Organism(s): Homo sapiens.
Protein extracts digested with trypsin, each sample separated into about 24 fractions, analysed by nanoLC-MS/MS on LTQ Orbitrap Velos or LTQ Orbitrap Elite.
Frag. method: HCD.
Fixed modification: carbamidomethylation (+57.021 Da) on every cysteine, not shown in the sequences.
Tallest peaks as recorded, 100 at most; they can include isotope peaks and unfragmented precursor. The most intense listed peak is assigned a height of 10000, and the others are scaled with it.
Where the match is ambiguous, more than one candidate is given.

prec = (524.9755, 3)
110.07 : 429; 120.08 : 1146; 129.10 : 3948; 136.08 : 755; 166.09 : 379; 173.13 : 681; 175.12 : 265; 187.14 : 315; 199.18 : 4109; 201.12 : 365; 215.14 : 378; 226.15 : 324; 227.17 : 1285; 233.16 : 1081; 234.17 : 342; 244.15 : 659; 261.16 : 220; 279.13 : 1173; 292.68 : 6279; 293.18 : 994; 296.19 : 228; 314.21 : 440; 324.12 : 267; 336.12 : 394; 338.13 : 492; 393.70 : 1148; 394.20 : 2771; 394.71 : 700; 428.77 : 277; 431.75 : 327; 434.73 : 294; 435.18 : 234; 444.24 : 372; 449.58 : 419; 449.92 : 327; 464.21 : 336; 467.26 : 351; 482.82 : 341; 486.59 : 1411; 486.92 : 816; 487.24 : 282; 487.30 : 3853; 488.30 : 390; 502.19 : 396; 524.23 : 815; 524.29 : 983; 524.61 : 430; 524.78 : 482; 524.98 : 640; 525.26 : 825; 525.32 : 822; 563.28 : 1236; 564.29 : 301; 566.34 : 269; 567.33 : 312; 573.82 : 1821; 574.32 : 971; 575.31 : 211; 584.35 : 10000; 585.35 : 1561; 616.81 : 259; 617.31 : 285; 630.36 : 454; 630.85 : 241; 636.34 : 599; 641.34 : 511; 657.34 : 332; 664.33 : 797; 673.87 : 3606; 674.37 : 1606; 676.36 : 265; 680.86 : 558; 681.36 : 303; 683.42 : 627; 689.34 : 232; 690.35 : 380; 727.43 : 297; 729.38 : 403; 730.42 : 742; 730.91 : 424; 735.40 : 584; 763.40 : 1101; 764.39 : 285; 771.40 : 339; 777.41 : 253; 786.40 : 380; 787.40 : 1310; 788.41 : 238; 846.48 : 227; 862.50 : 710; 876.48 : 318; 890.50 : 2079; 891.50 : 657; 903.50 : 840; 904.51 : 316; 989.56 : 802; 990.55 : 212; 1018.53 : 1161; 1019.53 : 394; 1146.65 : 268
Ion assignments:
y1 +R 175.12
y4 +PKS 487.30
y4^2+ 244.15
y5 +P 584.35
y5^2+ 292.68
y6 +V 683.42
y7 +Y 846.48
y8 +G 903.50
y9 +D 1018.53
y10^2+ +K 573.82
y11^2+ +L 630.36
y12^2+ +S 673.87
y12^3+ 449.58
y13^2+ +I 730.42
b2 +LI 227.17
b3 +S 314.21
b7 727.43
b8 +Y 890.50
b9 +V 989.56
y5-H2O 566.34
y5-NH3 567.33
b3-H2O 296.19
a2 199.18
a8 862.50
internal IS-CO 173.13
internal IS 201.12
internal PK 226.15
internal DGY 336.12
internal DGYV 435.18
internal SLKD 444.24
internal KDGY 464.21
imm. Y 136.08
y5^2+ M+1 293.18
y12^3+ M+1 449.92
y10^2+ M+1 574.32
y5 M+1 585.35
y12^2+ M+1 674.37
y13^2+ M+1 730.91
b8 M+1 891.50
y8 M+1 904.51
y9 M+1 1019.53
Candidates:
  LISLKDGYVPPKSR: almost certain, 99%
PTMs: none; Chemical formula: C72H121N19O20; Calculated mass: 1571.9035 Da; Mass error: +0.7 ppm; Bonds covered: 11 of 13; Organism: Homo sapiens; Residues whose order the peaks leave open: P11-S13